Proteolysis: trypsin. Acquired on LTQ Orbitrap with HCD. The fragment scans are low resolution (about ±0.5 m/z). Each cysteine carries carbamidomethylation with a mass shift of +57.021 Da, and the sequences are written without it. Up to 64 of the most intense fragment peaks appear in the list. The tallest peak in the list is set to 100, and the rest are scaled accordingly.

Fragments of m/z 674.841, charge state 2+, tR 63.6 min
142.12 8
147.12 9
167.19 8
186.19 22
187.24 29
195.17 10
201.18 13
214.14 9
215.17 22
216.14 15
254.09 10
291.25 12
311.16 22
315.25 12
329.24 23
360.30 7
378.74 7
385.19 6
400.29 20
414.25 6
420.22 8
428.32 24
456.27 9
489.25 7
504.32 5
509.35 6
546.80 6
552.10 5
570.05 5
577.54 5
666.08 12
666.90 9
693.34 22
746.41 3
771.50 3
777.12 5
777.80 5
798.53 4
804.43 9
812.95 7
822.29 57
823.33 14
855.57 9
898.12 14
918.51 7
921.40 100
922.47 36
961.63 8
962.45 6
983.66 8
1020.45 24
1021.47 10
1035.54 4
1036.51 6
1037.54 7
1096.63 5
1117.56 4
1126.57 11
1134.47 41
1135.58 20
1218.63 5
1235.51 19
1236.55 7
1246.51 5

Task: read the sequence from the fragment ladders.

A precursor at m/z 674.841 with charge 2+ means a neutral mass of 1347.667 Da.

Take water plus a proton (19.018) as the start and read the y series from the C-terminus:
y1 147.12: +128.10 = K/Q
y3 291.25: +144.13 = perhaps G + S (order unknown)
y4 420.22: +128.97 = E
y6 693.34: +273.12 = perhaps C(+57.02) + L/I, or S + W (order unknown)
y7 822.29: +128.95 = E
y8 921.40: +99.11 = V
y9 1020.45: +99.05 = V
y10 1134.47: +114.02 = N
y11 1235.51: +101.04 = T
Step from the final y ion to the whole peptide (MH+): 113.16 = L/I

b series | from N-terminus | start H+ (1.007):
b2 215.17: +214.16 = perhaps D + V, or L/I + T (order unknown)
b3 329.24: +114.07 = N
b4 428.32: +99.08 = V

The steps fix LTNVVE[gap 273.12]E[gap 144.13](K/Q), where a mass stands for residues that they leave open. Each L may be isoleucine.

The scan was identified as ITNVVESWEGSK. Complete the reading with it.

The gap of 273.12 is SW, calculated 273.111.
The gap of 144.13 is GS, calculated 144.053.
The whole peptide comes to 1347.667 Da, against 1347.667 measured.

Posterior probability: 99%
Peaks accounted for: 147.12 (y1 +K); 291.25 (y3 +GS); 420.22 (y4 +E); 693.34 (y6 +SW); 822.29 (y7 +E); 921.40 (y8 +V); 1020.45 (y9 +V); 1134.47 (y10 +N); 1235.51 (y11 +T); 215.17 (b2 +IT); 329.24 (b3 +N); 428.32 (b4 +V); 804.43 (y7-18); 1117.56 (y10-17); 1218.63 (y11-17); 311.16 (b3-18); 509.35 (b5-18); 187.24 (a2); 400.29 (a4); 666.08 (precursor-18^2); 823.33 (y7 isotope); 922.47 (y8 isotope); 1021.47 (y9 isotope); 1135.58 (y10 isotope); 1236.55 (y11 isotope)